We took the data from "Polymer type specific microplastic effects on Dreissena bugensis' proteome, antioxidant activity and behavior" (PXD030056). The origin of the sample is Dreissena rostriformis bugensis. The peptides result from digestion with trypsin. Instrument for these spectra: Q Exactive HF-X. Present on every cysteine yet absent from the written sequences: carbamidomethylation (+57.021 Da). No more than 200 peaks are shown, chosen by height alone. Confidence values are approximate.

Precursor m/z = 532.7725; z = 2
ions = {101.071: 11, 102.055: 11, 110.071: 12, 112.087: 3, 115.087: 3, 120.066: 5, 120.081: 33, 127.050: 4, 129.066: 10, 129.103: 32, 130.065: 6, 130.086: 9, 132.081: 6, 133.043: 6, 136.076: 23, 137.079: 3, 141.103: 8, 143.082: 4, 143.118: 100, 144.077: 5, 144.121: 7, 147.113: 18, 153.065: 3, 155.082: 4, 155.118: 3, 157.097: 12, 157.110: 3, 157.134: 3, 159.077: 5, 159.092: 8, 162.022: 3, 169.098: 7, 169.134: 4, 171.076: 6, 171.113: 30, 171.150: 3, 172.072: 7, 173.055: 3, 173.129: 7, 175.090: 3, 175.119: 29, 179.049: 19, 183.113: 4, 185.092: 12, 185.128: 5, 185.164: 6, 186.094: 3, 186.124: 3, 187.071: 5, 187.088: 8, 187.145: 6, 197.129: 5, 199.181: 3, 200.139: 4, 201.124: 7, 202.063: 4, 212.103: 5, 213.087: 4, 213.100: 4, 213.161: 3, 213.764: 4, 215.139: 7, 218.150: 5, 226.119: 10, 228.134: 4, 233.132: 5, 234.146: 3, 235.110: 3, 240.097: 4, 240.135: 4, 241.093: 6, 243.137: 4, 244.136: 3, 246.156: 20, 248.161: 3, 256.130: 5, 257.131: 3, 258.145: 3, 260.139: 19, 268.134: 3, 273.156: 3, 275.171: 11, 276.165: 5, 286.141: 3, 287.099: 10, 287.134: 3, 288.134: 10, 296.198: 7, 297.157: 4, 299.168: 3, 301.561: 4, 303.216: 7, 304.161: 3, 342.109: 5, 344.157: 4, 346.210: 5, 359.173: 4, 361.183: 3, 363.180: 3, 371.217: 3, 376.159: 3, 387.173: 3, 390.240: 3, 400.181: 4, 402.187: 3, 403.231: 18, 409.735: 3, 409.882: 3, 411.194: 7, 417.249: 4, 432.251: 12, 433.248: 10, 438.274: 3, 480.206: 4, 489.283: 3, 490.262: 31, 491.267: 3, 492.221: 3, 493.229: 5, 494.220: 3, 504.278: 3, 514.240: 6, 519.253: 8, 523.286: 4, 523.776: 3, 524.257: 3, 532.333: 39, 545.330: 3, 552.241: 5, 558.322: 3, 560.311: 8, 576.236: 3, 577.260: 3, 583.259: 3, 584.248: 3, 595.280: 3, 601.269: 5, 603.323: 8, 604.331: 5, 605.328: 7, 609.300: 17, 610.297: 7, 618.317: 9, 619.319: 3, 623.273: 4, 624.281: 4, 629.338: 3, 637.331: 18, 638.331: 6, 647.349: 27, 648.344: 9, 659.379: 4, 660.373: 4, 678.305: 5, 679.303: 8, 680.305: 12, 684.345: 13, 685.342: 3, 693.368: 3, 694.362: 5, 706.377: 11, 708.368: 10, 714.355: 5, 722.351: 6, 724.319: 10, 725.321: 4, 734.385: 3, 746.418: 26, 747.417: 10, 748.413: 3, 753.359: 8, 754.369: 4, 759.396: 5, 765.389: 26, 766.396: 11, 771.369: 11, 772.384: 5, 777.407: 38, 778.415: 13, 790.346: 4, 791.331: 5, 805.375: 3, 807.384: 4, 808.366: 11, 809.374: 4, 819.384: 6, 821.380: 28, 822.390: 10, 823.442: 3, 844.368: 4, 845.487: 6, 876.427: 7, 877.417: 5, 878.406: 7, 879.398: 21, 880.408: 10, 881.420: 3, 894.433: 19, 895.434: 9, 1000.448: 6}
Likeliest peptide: GIEGAFSGAGAK, probability 99%
PTMs: none
Elemental formula: C46H73N13O16
Calculated mass: 1063.5298 Da
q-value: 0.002
From protein: Peptidase M20 dimerisation domain-containing protein (DPMN_000796, A0A9D4RS62)
Position in protein: 315-326
Neutral mass: 1063.530 Da
Termini: one end was not made by the enzyme
Ion assignments:
a(2)+ 143.118
imm F 120.081
y(1)-H2O+ 129.103
y(6)+ 490.262
b(2)+ 171.113
y(9)+ 765.389
y(10)+ 894.433
y(1)+ 147.113
y(7)+ 637.331
y(5)+ 403.231
y(9)+ iso1 766.396
y(3)+ 275.171
imm E 102.055
y(8)+ 708.368
y(10)+ iso1 895.434
y(1)-NH3+ 130.086
y(2)-NH3+ 201.124
y(10)-H2O+ 876.427
a(2)+ iso1 144.121
y(7)+ iso1 638.331
y(2)+ 218.150
y(4)+ 346.210
y(2)-H2O+ 200.139
y(3)-NH3+ 258.145
precursor-NH3++ 524.257
y(6)+ iso1 491.267